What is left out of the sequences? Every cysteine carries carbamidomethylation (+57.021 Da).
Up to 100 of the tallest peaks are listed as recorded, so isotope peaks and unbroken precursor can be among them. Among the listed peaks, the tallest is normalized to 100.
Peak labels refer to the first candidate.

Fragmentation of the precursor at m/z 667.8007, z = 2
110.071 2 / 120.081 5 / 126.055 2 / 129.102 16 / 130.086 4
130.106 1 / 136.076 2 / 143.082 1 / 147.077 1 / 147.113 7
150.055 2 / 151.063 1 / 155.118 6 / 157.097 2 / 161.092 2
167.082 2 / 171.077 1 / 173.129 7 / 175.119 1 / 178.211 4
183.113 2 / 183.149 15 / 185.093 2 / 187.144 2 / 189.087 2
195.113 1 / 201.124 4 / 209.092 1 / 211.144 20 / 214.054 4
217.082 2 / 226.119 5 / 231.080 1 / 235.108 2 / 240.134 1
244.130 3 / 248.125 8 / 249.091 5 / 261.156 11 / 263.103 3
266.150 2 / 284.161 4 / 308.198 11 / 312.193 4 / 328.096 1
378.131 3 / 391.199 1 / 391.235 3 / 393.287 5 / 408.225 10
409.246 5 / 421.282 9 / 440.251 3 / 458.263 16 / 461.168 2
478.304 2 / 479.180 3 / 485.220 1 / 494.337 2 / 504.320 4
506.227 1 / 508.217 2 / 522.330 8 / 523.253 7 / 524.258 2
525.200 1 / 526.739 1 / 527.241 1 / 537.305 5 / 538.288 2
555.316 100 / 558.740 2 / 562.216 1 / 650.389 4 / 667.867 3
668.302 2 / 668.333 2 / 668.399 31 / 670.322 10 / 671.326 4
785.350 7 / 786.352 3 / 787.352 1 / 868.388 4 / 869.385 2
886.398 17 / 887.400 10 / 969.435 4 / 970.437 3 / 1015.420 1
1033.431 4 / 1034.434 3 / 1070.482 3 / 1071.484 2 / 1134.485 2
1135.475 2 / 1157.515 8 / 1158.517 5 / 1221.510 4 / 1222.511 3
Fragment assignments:
120.081,Imm-F
129.102,y1-H2O
130.086,y1-NH3
130.106,y1-H2O isotope
147.113,y1
173.129,a2
183.113,b2-H2O
201.124,b2
244.130,y2-NH3
261.156,y2
284.161,b3-H2O
378.131,int. DFD
391.199,y3-NH3
408.225,y3
479.180,int. TDFD
506.227,y4-NH3
508.217,y8-H2O²⁺
523.253,y4
524.258,y4 isotope
525.200,int. DFDF
558.740,y9-H2O²⁺
670.322,y5
671.326,y5 isotope
785.350,y6
786.352,y6 isotope
787.352,y6 2nd isotope
868.388,y7-H2O
869.385,y7-H2O isotope
886.398,y7
887.400,y7 isotope
969.435,y8-CH4SO
970.437,y8-CH4SO isotope
1015.420,y8-H2O
1033.431,y8
1034.434,y8 isotope
1070.482,y9-CH4SO
1071.484,y9-CH4SO isotope
1134.485,y9
1135.475,y9 isotope
1157.515,y10-CH4SO
1158.517,y10-CH4SO isotope
1221.510,y10
1222.511,y10 isotope
Top candidate: ISTM(+15.99)TDFDFNK
Posterior probability: 0.99
Modified residues: oxidation on M4
Chemical formula: C58H87N13O21S
Theoretical neutral mass: 1333.5860 Da
Measured neutral mass: 1333.587 Da
Order taken from the database: none

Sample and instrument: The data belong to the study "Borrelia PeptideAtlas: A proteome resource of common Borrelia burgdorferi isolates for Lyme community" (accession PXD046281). The analysed material came from Borreliella burgdorferi.